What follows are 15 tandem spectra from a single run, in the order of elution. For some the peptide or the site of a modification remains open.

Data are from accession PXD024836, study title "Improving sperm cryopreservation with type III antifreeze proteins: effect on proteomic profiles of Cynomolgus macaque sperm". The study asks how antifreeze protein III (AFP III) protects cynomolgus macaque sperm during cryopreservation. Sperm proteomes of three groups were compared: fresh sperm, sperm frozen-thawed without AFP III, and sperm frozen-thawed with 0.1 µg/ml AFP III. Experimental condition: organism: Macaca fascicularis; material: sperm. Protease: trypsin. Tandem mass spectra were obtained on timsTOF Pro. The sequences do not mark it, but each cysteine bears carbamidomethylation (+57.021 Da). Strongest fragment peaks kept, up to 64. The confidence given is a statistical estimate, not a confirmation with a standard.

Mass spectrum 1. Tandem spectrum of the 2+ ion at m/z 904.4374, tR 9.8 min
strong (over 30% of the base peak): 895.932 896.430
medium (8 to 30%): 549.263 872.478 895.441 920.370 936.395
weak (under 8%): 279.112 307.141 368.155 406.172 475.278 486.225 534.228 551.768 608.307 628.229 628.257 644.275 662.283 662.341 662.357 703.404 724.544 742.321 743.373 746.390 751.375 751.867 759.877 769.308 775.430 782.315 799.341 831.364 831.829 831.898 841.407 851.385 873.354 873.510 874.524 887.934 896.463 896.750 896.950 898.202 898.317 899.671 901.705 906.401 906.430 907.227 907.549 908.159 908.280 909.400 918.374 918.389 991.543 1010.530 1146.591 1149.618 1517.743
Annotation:
307.141  y2 +CK
549.263  y4 +LE
662.357  y5 +L
775.430  y6 +L
872.478  y7 +P
1146.591  y9 +HH
406.172  b3 +QYN
534.228  b4 +Q
662.283  b5 +Q
799.341  b6 +H
936.395  b7 +H
751.375  b12^2
991.543  y8-18
831.898  y13-17^2
644.275  b5-18
782.315  b6-17
918.389  b7-18
895.441  parent-18^2
895.932  parent-17^2
896.430  parent-17^2 M+1
Best hit: QYNQQHHPLLLECK, 99%
Formula: C79H122N24O23S

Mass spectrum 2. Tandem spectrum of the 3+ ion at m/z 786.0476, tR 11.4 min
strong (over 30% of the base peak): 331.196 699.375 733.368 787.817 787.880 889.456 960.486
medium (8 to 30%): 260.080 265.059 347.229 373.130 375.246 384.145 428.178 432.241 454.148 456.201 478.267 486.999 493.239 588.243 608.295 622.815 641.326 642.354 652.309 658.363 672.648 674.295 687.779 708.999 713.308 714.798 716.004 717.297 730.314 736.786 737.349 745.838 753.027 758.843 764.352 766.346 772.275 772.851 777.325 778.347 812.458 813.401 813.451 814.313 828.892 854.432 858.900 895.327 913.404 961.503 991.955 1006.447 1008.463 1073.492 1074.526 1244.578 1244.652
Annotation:
642.354  y6
699.375  y7 +G
812.458  y8 +L
493.239  b8^2
828.892  b14^2
Best hit: VLQHYQESDKGEELGPGNVQK isolated at M+1, 30%; VLQHYQ[Deamidated]ESDKGEELGPGNVQK, 20%; another sequence or form, 50%

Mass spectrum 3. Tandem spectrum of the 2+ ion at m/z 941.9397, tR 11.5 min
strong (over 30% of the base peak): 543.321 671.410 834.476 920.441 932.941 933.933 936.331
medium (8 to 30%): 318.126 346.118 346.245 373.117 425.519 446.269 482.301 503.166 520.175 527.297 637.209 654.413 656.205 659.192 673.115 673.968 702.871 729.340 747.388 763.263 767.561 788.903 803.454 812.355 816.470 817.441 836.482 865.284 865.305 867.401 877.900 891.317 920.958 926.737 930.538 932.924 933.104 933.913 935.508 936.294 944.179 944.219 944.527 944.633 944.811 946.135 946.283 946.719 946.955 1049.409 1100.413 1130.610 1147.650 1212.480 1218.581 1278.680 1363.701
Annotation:
446.269  y4
543.321  y5 +P
671.410  y6 +K
834.476  y7 +Y
1147.650  y10 +EAL
1363.701  y12 +SE
520.175  b5
865.305  b8 +SEE
936.331  b9 +A
1049.409  b10 +L
1212.480  b11 +Y
817.441  y7-17
930.538  y8-17
1130.610  y10-17
788.903  y14-17^2
932.941  parent-18^2
318.126  internal TES
Best hit: SSDTESEEALYKPGAK[Carbamyl]K, 70%; SSDTESEEALYKPGAKK[Carbamyl], 15%; another sequence or form, 15%

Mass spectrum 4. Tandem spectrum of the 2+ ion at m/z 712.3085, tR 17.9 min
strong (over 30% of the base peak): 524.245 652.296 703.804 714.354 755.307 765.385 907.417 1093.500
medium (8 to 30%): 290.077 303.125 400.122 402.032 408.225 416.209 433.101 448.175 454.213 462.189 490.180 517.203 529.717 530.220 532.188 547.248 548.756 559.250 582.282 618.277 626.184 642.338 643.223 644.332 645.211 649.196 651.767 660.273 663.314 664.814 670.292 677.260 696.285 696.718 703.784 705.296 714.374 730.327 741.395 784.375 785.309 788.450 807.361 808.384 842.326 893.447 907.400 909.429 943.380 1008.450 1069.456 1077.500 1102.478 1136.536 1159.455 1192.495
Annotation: nothing assigned
Best hit: none found

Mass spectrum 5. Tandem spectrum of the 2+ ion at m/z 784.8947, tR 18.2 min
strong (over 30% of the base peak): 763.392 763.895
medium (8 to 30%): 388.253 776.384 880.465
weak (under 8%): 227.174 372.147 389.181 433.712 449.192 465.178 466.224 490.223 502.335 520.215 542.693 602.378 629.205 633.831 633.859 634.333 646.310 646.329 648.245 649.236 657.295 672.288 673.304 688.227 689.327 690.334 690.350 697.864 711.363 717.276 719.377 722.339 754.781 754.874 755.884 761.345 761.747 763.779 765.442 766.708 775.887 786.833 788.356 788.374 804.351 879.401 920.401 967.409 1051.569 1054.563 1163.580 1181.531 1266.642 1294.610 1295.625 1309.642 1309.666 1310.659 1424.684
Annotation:
388.253  y3 +LQK
602.378  y5 +TI
765.442  y6 +Y
880.465  y7 +D
1051.569  y8 +K[Carbamyl]
1309.666  y10 +EE
719.377  y11^2 +K
389.181  b3 +MKE
689.327  b5 +EK[Carbamyl]
804.351  b6 +D
967.409  b7 +Y
1181.531  b9 +TI
1294.610  b10 +L
1163.580  y9-17
646.329  y10-18^2
672.288  b5-17
775.887  parent-18^2
776.384  parent-17^2
Best hit: MKEEK[Carbamyl]DYTILQK, 90%
Formula: C68H113N17O23S

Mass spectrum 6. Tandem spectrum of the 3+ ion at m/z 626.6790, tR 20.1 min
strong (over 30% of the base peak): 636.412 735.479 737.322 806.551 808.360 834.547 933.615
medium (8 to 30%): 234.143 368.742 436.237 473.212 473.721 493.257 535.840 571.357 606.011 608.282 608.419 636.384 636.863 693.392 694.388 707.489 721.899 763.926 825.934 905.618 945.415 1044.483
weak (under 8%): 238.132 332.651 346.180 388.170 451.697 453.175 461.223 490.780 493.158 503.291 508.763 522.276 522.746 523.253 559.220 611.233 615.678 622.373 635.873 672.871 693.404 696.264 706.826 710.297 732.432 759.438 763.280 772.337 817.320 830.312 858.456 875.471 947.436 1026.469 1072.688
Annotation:
234.143  y2 +SK
436.237  y4 +TT
493.257  y5 +G
608.282  y6 +D
737.322  y7 +E
808.360  y8 +A
945.415  y9 +H
473.212  y9^2
1044.483  y10 +V
522.746  y10^2
636.412  b6
735.479  b7 +V
834.547  b8 +V
933.615  b9 +V
535.840  b10^2 +H
571.357  b11^2 +A
635.873  b12^2 +E
693.392  b13^2 +D
721.899  b14^2 +G
1026.469  y10-18
608.419  a6
707.489  a7
806.551  a8
905.618  a9
Best hit: VLRPGLVVVHAEDGTTSK, 99%
Formula: C82H140N24O26

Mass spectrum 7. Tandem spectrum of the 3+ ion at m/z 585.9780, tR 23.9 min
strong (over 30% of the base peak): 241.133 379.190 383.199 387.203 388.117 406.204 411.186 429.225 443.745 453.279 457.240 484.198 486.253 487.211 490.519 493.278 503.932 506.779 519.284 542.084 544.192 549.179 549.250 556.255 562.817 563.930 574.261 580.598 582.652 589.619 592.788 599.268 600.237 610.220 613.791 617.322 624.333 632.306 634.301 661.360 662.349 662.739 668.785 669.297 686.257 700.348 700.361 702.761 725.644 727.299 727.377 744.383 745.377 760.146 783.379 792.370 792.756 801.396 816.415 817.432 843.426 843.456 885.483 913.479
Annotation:
744.383  y7
843.456  y8 +V
562.817  y11^2 +PAL
632.306  b6
913.479  b9 +PAL
457.240  b9^2
506.779  b10^2 +V
700.348  b14^2
783.379  b8-17
885.483  a9
Best hit: PGPHKDPALVQDSGLPK, 30%; another sequence or form, 70%

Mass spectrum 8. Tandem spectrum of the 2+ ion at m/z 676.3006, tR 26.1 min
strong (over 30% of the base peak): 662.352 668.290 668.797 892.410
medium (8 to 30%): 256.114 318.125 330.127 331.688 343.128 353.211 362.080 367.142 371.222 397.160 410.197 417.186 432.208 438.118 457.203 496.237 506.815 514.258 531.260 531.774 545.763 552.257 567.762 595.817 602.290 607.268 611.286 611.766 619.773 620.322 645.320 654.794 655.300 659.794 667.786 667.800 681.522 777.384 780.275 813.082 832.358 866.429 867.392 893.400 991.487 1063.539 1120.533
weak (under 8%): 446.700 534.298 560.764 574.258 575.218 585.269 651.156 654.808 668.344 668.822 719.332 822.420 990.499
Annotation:
662.352  y5
331.688  y5^2
777.384  y6 +D
892.410  y7 +D
446.700  y7^2
991.487  y8 +V
496.237  y8^2
1120.533  y9 +E
560.764  y9^2
611.286  y10^2 +T
575.218  b5
645.320  y5-17
552.257  y9-17^2
602.290  y10-18^2
343.128  b3-18
667.800  parent-17^2
330.127  internal VDD
Best hit: [Carbamyl]-STEVDDPFKDR, 80%; another sequence or form, 20%

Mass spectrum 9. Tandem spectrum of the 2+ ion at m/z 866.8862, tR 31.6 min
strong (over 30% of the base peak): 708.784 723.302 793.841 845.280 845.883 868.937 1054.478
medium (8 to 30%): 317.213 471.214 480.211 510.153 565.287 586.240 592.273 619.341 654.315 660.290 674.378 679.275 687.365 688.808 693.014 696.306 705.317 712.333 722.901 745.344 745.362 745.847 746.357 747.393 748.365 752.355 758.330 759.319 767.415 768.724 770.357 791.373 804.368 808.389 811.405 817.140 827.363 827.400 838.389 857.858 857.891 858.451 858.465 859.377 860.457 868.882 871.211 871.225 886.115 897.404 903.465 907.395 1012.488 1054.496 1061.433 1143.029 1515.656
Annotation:
317.213  y3 +VAK
592.273  y5 +CD
897.404  y8 +AFS
660.290  y12^2
688.808  y13^2 +G
745.362  y14^2 +L
471.214  b6
586.240  b7 +D
723.302  b8 +H
1054.496  b11 +LAF
708.784  b14^2 +SCD
1515.656  b15 +V
758.330  b15^2
793.841  b16^2 +A
565.287  y10-18^2
857.891  parent-18^2
Best hit: AGDLGGDHLAFSCDVAK, 99%
Formula: C73H113N21O26S

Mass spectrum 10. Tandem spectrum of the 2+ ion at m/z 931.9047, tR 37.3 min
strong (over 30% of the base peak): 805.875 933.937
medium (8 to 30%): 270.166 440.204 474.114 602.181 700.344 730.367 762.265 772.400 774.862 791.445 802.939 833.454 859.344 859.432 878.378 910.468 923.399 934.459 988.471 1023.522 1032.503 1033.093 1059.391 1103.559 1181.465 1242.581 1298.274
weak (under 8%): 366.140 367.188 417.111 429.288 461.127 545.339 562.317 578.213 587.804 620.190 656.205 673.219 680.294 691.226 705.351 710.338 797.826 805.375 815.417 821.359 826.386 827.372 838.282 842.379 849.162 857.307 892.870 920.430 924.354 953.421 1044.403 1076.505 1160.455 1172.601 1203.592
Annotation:
772.400  y6
859.432  y7 +S
988.471  y8 +E
1172.601  y10 +AI
620.190  b6
691.226  b7 +A
762.265  b8 +A
602.181  b6-18
673.219  b7-18
923.399  parent-17^2
Best hit: ESCGGQ[Deamidated]AAIESPNLCLR, 75%; another sequence or form, 25%

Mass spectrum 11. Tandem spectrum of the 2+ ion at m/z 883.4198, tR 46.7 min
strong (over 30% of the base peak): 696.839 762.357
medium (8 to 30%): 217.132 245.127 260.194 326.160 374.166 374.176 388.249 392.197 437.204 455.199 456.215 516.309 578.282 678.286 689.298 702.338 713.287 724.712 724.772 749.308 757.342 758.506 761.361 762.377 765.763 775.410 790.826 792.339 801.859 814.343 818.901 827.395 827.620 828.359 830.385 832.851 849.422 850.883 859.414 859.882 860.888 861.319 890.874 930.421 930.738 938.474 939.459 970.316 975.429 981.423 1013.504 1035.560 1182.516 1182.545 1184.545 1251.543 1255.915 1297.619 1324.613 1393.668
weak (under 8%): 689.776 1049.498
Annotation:
260.194  y2 +LK
388.249  y3 +Q
516.309  y4 +Q
775.410  y6 +CV
938.474  y7 +Y
1182.545  y9 +DE
696.839  y11^2 +PI
761.361  y12^2 +E
245.127  b2 +MI
374.176  b3 +E
828.359  b7
1049.498  y8-18
217.132  a2
Best hit: MIEPIDEYCVQQLK, 99%
Formula: C77H124N18O25S2

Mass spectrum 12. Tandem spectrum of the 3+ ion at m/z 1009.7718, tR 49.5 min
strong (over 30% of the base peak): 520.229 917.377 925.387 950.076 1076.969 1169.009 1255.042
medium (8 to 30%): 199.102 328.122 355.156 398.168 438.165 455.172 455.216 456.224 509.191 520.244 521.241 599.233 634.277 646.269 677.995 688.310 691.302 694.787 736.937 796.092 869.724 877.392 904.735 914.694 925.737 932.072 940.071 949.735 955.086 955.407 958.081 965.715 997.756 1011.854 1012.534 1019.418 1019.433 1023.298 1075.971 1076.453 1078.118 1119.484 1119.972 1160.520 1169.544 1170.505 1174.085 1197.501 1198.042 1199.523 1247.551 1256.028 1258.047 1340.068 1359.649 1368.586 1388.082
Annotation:
520.244  y5
634.277  y6 +N
691.302  y7 +G
877.392  y9 +SV
1019.433  b17^2
1075.971  b18^2 +L
1119.484  b19^2 +S
1169.009  b20^2 +V
1199.523  y22-18^2
520.229  b9-18^2
1368.586  b12-17
1160.520  b20-17^2
398.168  internal GNPE
Best hit: LHCNSACLTNTIHCPEELSVGNPEGAF, 60%; another sequence or form, 40%

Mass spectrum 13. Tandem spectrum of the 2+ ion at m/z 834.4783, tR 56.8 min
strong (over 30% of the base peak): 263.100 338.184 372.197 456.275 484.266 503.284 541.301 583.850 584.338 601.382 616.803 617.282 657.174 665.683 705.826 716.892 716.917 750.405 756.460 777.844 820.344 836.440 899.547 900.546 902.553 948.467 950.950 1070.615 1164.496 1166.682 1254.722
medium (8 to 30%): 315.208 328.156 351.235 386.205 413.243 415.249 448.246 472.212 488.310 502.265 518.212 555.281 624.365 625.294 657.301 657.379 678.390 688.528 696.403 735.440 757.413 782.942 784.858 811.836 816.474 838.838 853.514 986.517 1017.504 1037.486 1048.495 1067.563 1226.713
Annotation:
488.310  y4
1166.682  y10
583.850  y10^2
415.249  b4
696.403  b7 +SPP
1067.563  b10 +AEK[Carbamyl]
484.266  b5-18
678.390  b7-18
Best hit: SLLTSPPAEK[Carbamyl]LVLTR, 40%; another sequence or form, 60%

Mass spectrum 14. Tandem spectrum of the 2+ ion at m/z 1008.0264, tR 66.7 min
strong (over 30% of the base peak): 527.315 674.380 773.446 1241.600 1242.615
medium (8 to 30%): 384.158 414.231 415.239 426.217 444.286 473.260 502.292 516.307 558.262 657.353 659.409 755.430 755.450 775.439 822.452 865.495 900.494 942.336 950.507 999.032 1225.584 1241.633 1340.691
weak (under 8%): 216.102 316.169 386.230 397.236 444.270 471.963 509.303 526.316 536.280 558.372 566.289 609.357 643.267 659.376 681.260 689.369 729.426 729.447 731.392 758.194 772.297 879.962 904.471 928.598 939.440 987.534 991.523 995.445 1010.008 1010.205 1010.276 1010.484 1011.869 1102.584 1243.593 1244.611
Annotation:
689.369  y5
1242.615  y10
900.494  y15^2
216.102  b2 +NT
414.231  b4 +VV
527.315  b5 +L
674.380  b6 +F
773.446  b7 +V
1225.584  y10-17
509.303  b5-18
657.353  b6-17
755.450  b7-18
999.032  parent-18^2
Best hit: NTVVLFVPQQEAWVVER[Deamidated], 30%; another sequence or form, 70%

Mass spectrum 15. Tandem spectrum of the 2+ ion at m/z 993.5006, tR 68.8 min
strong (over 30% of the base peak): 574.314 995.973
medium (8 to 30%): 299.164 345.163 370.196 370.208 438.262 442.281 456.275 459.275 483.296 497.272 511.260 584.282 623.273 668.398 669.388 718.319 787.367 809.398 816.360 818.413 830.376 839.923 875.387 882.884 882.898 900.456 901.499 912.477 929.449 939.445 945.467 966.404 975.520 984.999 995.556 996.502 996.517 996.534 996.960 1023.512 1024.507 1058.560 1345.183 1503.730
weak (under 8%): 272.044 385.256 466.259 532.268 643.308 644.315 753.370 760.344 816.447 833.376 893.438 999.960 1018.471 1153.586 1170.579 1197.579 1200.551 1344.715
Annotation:
574.314  y5
816.447  y7 +EL
1058.560  y9 +IE
1503.730  y13
370.208  b4
483.296  b5 +L
1170.579  b11
466.259  b5-17
1023.512  b10-18
1024.507  b10-17
984.999  parent-17^2
Best hit: ALNALCDGLIEELN[Deamidated]QALK, 45%; ALNALCDGLIEELNQ[Deamidated]ALK, 15%; another sequence or form, 40%